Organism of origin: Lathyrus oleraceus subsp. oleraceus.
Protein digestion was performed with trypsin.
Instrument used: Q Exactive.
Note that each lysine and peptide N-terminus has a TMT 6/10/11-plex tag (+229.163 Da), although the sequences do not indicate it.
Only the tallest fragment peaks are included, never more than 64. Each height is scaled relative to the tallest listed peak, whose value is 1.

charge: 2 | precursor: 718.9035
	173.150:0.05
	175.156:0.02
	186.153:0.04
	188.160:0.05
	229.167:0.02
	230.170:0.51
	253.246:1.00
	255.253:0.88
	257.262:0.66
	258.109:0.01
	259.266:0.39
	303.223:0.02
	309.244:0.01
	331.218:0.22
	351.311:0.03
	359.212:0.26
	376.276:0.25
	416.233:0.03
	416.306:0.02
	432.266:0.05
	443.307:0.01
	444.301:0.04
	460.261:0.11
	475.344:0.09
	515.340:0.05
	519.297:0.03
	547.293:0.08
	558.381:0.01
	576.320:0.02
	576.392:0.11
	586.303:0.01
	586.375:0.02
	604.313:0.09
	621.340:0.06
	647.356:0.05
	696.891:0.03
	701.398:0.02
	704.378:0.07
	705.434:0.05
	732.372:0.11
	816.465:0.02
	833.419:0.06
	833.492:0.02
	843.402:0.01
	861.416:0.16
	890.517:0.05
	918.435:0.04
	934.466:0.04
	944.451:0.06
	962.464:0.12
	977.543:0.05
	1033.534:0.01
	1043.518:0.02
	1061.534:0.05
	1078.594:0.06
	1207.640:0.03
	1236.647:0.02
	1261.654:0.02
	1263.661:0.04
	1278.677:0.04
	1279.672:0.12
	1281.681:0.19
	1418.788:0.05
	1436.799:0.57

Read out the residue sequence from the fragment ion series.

The uncharged mass of the precursor at m/z 718.9035 (2+) is 1435.792 Da.

The y-ion series, read from the C-terminus, with a start of 19.018 (water plus a proton):
y1 376.276: +357.258 = K(+229.16)
y2 475.344: +99.068 = V
y3 576.392: +101.048 = T
y4 705.434: +129.042 = E
y5 833.492: +128.058 = Q
y6 890.517: +57.025 = G
y7 977.543: +87.026 = S
y8 1078.594: +101.051 = T
Step from the final y ion to the whole peptide (MH+): 358.21 = E with the terminal +229.16

b ions, from the N-terminus, starting at a proton (1.007):
b1 359.212: +358.205 = E with the terminal +229.16
b2 460.261: +101.049 = T
b3 547.293: +87.032 = S
b4 604.313: +57.020 = G
b5 732.372: +128.059 = Q
b6 861.416: +129.044 = E
b7 962.464: +101.048 = T
b8 1061.534: +99.070 = V
From the final b ion to the full peptide (MH+, water subtracted): 357.26 = K(+229.16)

The matching peptide is ETSGQETVK; 1435.792 Da is its calculated mass.

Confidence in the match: high, 99%
Fragment assignments: 1436.80 [parent], 230.17 [intact tag], 359.21 [b1], 376.28 [y1], 331.22 [a1], 861.42 [b6], 962.46 [b7], 732.37 [b5], 576.39 [y3], 460.26 [b2], 475.34 [y2], 604.31 [b4], 547.29 [b3], 704.38 [a5], 1078.59 [y8], 944.45 [b7-H2O], 833.42 [a6], 432.27 [a2], 890.52 [y6], 705.43 [y4], 977.54 [y7], 1061.53 [b8], 934.47 [a7], 519.30 [a3], 833.49 [y5], 1043.52 [b8-H2O], 576.32 [a4], 816.47 [y5-NH3], 1033.53 [a8], 586.30 [b4-H2O], 558.38 [y3-H2O], 843.40 [b6-H2O]